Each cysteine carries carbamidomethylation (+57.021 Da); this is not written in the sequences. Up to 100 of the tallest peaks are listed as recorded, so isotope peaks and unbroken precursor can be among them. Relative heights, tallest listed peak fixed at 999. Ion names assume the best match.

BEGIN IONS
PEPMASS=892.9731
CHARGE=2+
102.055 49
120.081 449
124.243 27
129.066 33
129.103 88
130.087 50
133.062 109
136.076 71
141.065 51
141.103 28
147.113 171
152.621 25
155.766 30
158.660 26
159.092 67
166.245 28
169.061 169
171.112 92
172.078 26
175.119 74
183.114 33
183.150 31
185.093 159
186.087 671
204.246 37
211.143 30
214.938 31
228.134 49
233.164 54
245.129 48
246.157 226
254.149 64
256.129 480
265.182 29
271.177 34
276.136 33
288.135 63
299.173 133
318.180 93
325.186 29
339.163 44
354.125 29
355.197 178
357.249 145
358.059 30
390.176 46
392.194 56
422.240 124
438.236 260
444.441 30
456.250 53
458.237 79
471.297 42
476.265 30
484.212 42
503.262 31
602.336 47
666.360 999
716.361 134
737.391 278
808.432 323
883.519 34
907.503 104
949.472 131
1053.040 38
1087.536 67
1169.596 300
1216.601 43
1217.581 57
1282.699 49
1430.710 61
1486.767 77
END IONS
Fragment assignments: {"147.11": "y1 +K", "422.24": "y3 +FQ", "666.36": "y5 +PF", "737.39": "y6 +A", "808.43": "y7 +A", "907.50": "y8 +V", "1169.60": "y10 +DF", "1486.77": "y13 +GFI", "186.09": "b2 +GQ", "299.17": "b3 +I", "503.26": "b5 +GF", "129.10": "y1-H2O", "130.09": "y1-NH3", "169.06": "b2-NH3", "339.16": "b4-NH3", "271.18": "a3", "171.11": "int(IG)", "245.13": "int(PF)", "276.14": "int(FQ)", "318.18": "int(IGF)", "392.19": "int(PFF)", "120.08": "immonium F"}
Best candidate: GQIGFIDFVAAPFFQK
Confidence: 0.99
Molecular formula: C88H125N19O21
Calculated monoisotopic mass: 1783.9297 Da
Mass error: +1.1 ppm
Bonds covered: 10 of 15
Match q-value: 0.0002
Residues whose order the peaks leave open: G1-Q2, G4-F5, D7-F8, P12-F13, F14-Q15

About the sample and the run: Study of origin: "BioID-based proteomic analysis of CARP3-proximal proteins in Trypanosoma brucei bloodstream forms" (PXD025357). The analysed material came from Trypanosoma brucei. Digestion protease: trypsin. The instrument was Q Exactive. Where isotope peaks gave a fragment's charge, it was converted to its singly charged m/z.